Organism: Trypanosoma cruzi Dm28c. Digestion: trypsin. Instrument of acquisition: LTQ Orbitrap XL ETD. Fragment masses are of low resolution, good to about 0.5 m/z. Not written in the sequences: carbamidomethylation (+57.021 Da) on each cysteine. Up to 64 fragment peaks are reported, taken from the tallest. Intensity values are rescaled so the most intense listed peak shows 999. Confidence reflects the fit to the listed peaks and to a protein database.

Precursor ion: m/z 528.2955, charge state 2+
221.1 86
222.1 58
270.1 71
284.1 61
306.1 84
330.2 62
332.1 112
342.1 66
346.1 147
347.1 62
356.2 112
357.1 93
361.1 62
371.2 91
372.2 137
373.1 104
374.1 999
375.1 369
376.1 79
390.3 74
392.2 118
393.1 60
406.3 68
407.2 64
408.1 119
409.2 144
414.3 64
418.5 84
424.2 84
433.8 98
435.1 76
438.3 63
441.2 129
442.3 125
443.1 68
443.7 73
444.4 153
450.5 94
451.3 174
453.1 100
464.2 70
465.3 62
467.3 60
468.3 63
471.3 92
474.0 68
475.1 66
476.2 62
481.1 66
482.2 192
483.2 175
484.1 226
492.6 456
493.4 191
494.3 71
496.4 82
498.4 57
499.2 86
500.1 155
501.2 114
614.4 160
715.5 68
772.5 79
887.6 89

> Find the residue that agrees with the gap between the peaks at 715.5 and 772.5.
Difference 57.0, in line with glycine (G) (residue mass 57.0).

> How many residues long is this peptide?
Residue count: 11.

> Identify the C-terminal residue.
Arginine (R)

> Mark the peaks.
444.4 (y_4), 614.4 (y_6), 715.5 (y_7), 772.5 (y_8), 887.6 (y_9), 492.6 (y_10++), 284.1 (b_3), 498.4 (y_5-NH3), 424.2 (b_5-H2O)

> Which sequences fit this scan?
APDGTVAGLVR (prob. 0.99)

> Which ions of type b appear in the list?
b3.